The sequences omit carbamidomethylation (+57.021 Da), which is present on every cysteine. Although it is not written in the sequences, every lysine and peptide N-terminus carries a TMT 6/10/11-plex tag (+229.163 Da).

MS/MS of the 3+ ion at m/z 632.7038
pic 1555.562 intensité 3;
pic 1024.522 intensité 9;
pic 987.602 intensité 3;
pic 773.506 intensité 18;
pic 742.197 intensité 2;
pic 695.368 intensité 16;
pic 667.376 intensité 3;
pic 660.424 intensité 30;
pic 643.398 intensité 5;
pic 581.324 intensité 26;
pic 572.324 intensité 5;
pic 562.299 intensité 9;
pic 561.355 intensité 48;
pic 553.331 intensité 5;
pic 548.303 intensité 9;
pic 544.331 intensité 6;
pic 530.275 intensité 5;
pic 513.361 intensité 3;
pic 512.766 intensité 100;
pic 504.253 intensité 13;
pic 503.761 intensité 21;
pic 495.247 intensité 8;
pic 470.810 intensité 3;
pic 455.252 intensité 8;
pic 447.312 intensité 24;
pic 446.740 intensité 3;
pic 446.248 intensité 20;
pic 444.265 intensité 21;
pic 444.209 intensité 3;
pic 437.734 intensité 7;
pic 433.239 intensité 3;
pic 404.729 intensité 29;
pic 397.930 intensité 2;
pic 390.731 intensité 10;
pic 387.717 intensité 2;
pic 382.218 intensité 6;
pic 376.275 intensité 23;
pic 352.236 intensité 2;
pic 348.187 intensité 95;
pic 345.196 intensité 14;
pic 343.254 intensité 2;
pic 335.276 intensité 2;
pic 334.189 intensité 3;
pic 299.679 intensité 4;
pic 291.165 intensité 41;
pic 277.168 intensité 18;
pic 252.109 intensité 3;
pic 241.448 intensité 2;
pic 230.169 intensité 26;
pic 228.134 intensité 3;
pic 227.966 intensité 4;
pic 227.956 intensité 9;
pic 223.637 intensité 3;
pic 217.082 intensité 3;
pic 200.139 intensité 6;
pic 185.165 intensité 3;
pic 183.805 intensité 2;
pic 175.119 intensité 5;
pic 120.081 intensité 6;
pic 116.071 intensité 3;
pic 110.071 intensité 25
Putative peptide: DVHNLTDVLVNAK
Match confidence: 99%
Calculated monoisotopic mass: 1895.0882 Da | Backbone bonds with an ion: 12 of 12 | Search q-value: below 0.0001 | Protein: Heme oxygenase (Ho, Q9VGJ9) | Position in protein: 37-49 | Precursor neutral mass: 1895.090 Da | Order not fixed by the main ion series: none
Interpreted peaks: 110.071 imm H | 200.139 internal NL-CO | 217.082 internal TD | 228.134 internal NL | 230.169 tag ion | 252.109 internal HN | 291.165 b3++ | 345.196 b1 | 348.187 b4++ | 376.275 y1 | 404.729 b5++ | 444.209 internal NLTD | 444.265 b2 | 446.248 b6-H2O++ | 446.740 b6-NH3++ | 447.312 y2 | 455.252 b6++ | 503.761 b7-H2O++ | 504.253 b7-NH3++ | 512.766 b7++ | 544.331 y3-NH3 | 553.331 a3 | 561.355 y3 | 562.299 b8++ | 581.324 b3 | 643.398 y4-NH3 | 660.424 y4 | 667.376 a4 | 695.368 b4 | 773.506 y5 | 987.602 y7 | 1024.522 b7

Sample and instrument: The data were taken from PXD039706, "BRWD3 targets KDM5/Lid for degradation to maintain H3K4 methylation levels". organism=Drosophila melanogaster. Experimental condition: material: embryos; time: 18-24 h after egg laying; extract: anti-HA immunoprecipitation; mixed conditions: BRWD3-HA IP and Oregon-R control IP, 3 replicates each. The protein sample was treated with trypsin for digestion. Mass spectrometer: Orbitrap Fusion. Fragmentation method: HCD.